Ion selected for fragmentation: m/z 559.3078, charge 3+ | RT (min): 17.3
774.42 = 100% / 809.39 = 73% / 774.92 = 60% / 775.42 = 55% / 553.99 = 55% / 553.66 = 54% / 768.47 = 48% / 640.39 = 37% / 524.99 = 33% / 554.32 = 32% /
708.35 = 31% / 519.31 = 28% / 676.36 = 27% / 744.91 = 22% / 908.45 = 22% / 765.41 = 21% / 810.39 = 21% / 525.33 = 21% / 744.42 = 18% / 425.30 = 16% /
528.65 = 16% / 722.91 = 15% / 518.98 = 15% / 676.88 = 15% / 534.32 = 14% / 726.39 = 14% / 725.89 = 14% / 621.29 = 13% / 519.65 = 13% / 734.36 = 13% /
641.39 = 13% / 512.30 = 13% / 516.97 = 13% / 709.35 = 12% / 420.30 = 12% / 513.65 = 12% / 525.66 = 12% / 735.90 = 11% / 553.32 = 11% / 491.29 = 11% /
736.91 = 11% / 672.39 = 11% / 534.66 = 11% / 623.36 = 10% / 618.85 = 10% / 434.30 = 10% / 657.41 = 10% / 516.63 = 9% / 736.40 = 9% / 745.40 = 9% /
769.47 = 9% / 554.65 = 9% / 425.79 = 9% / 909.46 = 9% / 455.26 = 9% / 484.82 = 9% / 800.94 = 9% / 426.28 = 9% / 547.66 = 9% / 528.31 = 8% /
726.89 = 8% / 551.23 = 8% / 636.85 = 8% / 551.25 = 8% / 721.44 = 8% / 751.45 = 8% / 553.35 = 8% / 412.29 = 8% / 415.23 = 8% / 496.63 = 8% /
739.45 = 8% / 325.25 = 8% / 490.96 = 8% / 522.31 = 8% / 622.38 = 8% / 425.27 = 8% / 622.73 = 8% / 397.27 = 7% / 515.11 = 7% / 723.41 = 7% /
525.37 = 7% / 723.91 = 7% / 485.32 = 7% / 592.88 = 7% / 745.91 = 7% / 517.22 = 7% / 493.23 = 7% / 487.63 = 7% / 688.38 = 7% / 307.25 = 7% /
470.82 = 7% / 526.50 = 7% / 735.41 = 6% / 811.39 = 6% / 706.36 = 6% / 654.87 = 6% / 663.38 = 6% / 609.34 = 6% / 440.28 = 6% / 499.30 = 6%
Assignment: KPVDLSKVTSKC[Carbamidomethyl]GSLG (0.99)
Mods: carbamidomethylation on C12; Molecular formula: C71H126N20O24S; Calculated mass: 1674.8975 Da; Intensity explained: 42%; Bonds covered: 14 of 15; From protein: Microtubule-associated protein tau (MAPT, P10636); Position in protein: 628-643; Species: Homo sapiens
Annotated peaks: 307.25 is b3-H2O+, 325.25 is b3+, 434.30 is b8++, 440.28 is b4+, 484.82 is b9++, 493.23 is y5+, 518.98 is y10++, 528.31 is b10++, 553.32 is b5+, 553.66 is prec-H2O+++, 618.85 is y12++, 621.29 is y6+, 623.36 is b6-NH3+, 640.39 is b6+, 641.39 is b6+ isotope, 672.39 is b12++, 676.36 is y13++, 708.35 is y7+, 709.35 is y7+ isotope, 725.89 is y14++, 744.42 is b14++, 751.45 is b7-NH3+, 768.47 is b7+, 769.47 is b7+ isotope, 774.42 is y15++, 800.94 is b15++, 809.39 is y8+, 810.39 is y8+ isotope, 908.45 is y9+, 909.46 is y9+ isotope

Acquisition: Species sampled: Homo sapiens. Proteogenomic atlas of the healthy human neural retina, combining long-read RNA sequencing, whole-genome sequencing and shotgun proteomics to find novel transcript and protein isoforms. Neural retina from three donors without visual impairment was digested with several proteases to maximise coverage and searched against a custom database of predicted novel open reading frames. Conditions of this sample: material: neural retina; clinical group: healthy (no visual impairment). The peptides come from proteins digested with chymotrypsin. Data acquired on timsTOF Pro 2. Fragment m/z values are accurate only to about 0.5.